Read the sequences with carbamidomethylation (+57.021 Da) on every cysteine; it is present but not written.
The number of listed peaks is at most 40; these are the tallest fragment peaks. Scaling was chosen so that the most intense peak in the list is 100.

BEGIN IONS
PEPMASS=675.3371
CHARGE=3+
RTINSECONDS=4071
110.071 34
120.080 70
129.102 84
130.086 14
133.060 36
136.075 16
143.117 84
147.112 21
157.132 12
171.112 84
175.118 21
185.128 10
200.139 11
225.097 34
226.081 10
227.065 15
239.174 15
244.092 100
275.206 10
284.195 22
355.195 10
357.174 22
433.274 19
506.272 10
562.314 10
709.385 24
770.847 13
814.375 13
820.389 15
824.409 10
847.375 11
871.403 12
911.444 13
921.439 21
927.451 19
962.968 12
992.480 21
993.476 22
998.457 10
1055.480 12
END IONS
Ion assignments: 147.112: y1; 275.206: y2; 433.274: y4; 562.314: y5; 709.385: y6; 355.195: y6++; 824.409: y7; 911.444: y8; 770.847: y14++; 927.451: y17++; 962.968: y18++; 171.112: b2; 284.195: b3; 129.102: y1-H2O; 130.086: y1-NH3; 143.117: a2; 157.132: internal-AL-CO; 185.128: internal-AL; 200.139: internal-AK; 225.097: internal-SH; 110.071: Imm-H; 120.080: Imm-F
Peptide call: VALLSHSNFGSSDFESAKK - confident
Calculated mass: 2023.0011 Da
Precursor error: -5.7 ppm
Explained intensity: 62%
Cleavages seen: 11 of 18

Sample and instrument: The enzyme used for digestion was trypsin. MS/MS on Q Exactive, fragmentation by HCD.